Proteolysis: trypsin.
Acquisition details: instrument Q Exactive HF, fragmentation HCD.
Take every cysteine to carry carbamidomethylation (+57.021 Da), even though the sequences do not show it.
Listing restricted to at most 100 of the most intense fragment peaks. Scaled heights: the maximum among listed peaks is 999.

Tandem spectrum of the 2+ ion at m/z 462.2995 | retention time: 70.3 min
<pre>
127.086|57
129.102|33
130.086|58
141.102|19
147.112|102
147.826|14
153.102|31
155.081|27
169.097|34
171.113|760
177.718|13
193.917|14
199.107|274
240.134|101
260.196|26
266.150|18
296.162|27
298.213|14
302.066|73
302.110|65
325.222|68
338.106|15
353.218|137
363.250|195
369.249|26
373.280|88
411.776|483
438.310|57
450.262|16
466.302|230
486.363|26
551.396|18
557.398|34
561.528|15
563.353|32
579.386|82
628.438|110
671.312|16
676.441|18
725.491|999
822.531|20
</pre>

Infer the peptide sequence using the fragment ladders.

The precursor sits at m/z 462.2995 with charge 2+, so the neutral mass is 922.584 Da.

Beginning at water plus a proton (19.018), read the y ions from the C-terminus:
y1 147.112: +128.094 = K
y2 260.196: +113.084 = L/I
y3 373.280: +113.084 = L/I
y4 486.363: +113.083 = L/I
y5 557.398: +71.035 = A
y6 628.438: +71.040 = A
y7 725.491: +97.053 = P
From the last y ion to the intact peptide (MH+): 198.10 = possibly P + T

b-ion ladder, read starting at the N-terminus, from a single proton (1.007):
b2 199.107: +198.100 = possibly P + T
b3 296.162: +97.055 = P

Combined: <198.100>PAALLLK. These steps give only the mass of each gap. Read L as L or I.

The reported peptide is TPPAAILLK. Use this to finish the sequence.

198.100: TP, 198.100 by calculation
The peptide's calculated mass is 922.585 Da.

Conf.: 0.99
Interpreted peaks: {"y_1-H2O": 129.102, "y_1-NH3": 130.086, "internal PA-CO": 141.102, "y_1": 147.112, "internal PA": 169.097, "a_2": 171.113, "b_2": 199.107, "internal PAA": 240.134, "y_2": 260.196, "internal PPA": 266.150, "b_3": 296.162, "internal AIL": 298.213, "internal PAAI": 353.218, "y_7(2+)": 363.250, "internal AAIL": 369.249, "y_3": 373.280, "y_8(2+)": 411.776, "internal PAAIL": 466.302, "y_4": 486.363, "y_5": 557.398, "internal PPAAIL": 563.353, "internal PAAILL": 579.386, "y_6": 628.438, "y_7": 725.491}